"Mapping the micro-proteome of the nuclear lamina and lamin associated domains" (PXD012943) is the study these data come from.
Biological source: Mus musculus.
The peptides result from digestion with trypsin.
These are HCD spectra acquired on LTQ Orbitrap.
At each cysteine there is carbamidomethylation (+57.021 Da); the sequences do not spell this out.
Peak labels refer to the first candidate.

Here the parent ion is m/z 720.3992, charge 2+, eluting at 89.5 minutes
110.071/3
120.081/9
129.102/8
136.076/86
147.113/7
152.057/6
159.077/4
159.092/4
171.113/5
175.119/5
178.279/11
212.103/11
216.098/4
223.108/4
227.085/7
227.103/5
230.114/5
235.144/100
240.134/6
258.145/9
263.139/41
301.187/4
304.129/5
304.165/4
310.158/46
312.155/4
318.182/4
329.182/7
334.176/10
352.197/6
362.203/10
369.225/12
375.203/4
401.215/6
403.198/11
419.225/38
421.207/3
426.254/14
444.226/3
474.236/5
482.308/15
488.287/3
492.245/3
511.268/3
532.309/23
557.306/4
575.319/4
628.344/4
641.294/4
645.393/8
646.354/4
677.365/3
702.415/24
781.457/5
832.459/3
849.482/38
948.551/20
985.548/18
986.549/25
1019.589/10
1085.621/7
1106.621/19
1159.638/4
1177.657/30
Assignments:
147.113  y1
362.203  y3
419.225  y4
532.309  y5
645.393  y6
702.415  y7
849.482  y8
948.551  y9
1019.589  y10
1106.621  y11
1177.657  y12
263.139  b2
334.176  b3
421.207  b4
492.245  b5
129.102  y1-H2O
258.145  y2-NH3
401.215  y4-H2O
832.459  y8-NH3
1159.638  y12-H2O
403.198  b4-H2O
474.236  b5-H2O
235.144  a2
159.077  int AS
171.113  int VA
212.103  int ASA-H2O
216.098  int SQ
230.114  int ASA
304.165  int VFG
318.182  int AVF
329.182  int VASA
375.203  int AVFG
120.081  immonium F
136.076  immonium Y
Leading candidate: YVASAVFGLIGSQK (0.99)
PTMs: none; Chemical formula: C67H106N16O19; Mass error: +1.3 ppm; Intensity explained: 70%; Bonds covered: 11 of 13; Observed mass: 1438.784 Da; Residues the ladder does not order: Y1-V2, S12-Q13